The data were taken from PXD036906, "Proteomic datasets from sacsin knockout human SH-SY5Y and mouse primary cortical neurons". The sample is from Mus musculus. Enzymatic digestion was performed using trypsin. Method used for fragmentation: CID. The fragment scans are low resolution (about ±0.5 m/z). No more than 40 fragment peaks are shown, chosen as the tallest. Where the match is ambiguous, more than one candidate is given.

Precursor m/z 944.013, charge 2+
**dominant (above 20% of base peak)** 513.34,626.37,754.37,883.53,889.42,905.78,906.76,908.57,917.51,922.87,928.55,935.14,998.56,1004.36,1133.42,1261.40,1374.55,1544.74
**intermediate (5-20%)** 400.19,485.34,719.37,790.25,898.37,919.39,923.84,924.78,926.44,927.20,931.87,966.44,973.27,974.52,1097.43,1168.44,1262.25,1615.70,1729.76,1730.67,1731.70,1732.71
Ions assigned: 719.37 y6, 790.25 y7 +A, 889.42 y8 +V, 1004.36 y9 +D, 1133.42 y10 +E, 1261.40 y11 +Q, 1374.55 y12 +I, 1544.74 y14 +GL, 400.19 b2 +(tmt)-LG, 513.34 b3 +L, 626.37 b4 +I, 754.37 b5 +Q, 883.53 b6 +E, 998.56 b7 +D, 1097.43 b8 +V, 1168.44 b9 +A, 1615.70 b13, 485.34 a3, 935.14 precursor-H2O++, 1262.25 y11 isotope
Proposed sequence: (tmt)-LGLIQEDVASSC(cam)IPR
Posterior probability: 99%
Mods: a TMT 6/10/11-plex tag on the N-terminus and carbamidomethylation on C12; Chemical formula: C78[13C]4H140N21[15N]O26S; Calculated monoisotopic mass: 1886.0134 Da; Matched intensity: 64%; Backbone bonds with an ion: 10 of 14; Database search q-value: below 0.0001; Protein match: Serine/arginine repetitive matrix protein 2 (Srrm2, Q8BTI8); Measured neutral mass: 1886.011 Da; Order not shown by the fragments: S10-I13, P14-R15